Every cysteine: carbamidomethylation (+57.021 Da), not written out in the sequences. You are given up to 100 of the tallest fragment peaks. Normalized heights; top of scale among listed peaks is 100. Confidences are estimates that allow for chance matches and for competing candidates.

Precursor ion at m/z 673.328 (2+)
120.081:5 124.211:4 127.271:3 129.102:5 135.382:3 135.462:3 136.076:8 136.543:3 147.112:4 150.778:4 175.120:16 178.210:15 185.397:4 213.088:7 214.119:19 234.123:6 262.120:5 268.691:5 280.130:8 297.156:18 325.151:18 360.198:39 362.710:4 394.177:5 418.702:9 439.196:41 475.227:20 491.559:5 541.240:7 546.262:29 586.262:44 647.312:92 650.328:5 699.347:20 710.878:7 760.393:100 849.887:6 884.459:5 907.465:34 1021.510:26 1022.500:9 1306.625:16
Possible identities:
  [Gln->pyro-Glu]-QNVNFLTADGQR: 99%
Modifications: cyclisation to pyroglutamate on the N-terminus; Explained intensity: 77%; Protein's organism: Trichoplusia ni
Fragment ions: y1 (175.120), y3 (360.198), y4 (475.227), y5 (546.262), y6 (647.312), y7 (760.393), y8 (907.465), y9 (1021.510), b3 (325.151), b4 (439.196), b5 (586.262), b6 (699.347), a3 (297.156), internal-NV (214.119), internal-NF-CO (234.123), internal-NF (262.120), imm. F (120.081)

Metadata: The study's record names Spodoptera frugiperda and Trichoplusia ni. Peptides were produced with trypsin as the protease. Fragment peaks have been charge-reduced to 1+ wherever their charge could be determined.